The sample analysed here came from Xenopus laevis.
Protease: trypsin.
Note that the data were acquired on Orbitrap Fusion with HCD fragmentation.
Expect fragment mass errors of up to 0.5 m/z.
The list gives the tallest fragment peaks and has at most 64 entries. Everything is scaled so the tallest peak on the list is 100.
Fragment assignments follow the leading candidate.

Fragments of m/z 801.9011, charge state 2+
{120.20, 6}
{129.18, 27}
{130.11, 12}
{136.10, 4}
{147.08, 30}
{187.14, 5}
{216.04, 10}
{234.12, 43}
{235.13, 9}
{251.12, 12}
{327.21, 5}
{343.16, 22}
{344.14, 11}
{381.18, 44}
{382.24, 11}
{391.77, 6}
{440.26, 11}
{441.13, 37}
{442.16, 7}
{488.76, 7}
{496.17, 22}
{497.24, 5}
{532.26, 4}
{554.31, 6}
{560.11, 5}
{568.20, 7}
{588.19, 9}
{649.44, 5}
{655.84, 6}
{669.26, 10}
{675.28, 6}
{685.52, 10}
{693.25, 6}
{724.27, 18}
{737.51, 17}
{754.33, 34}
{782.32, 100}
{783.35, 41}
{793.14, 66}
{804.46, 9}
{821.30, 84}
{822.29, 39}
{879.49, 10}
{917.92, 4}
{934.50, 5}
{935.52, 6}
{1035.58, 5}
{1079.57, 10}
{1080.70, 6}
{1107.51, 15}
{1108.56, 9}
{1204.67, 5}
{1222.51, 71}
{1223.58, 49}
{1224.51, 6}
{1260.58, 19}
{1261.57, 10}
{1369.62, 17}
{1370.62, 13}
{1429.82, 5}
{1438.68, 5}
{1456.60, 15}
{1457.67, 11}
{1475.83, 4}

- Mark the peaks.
  147.08 y1
234.12 y2
381.18 y3
496.17 y4
724.27 y6
821.30 y7
934.50 y8
1035.58 y9
1260.58 y12
737.51 y14^2
187.14 b2
343.16 b3
440.26 b4
497.24 b5
568.20 b6
669.26 b7
782.32 b8
391.77 b8^2
879.49 b9
488.76 b10^2
1107.51 b11
1222.51 b12
1369.62 b13
685.52 b13^2
1456.60 b14
216.04 y2-H2O
1204.67 b12-H2O
1438.68 b14-H2O
754.33 a8
793.14 precursor-H2O^2
120.20 Imm-F
382.24 y3 isotope
783.35 b8 isotope
822.29 y7 isotope
1108.56 b11 isotope
1223.58 b12 isotope
1261.57 y12 isotope
1370.62 b13 isotope
1457.67 b14 isotope

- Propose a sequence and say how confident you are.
  1) EGRPGATLPPMDFSK, probability 99%

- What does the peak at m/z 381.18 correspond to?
  The peak at m/z 381.18 is the ion y3, which here means the last 3 residues (FSK), charge 1+.

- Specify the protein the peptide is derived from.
  Pyruvate carboxylase (pc.L, A0A974D4L2), residues 975 to 989.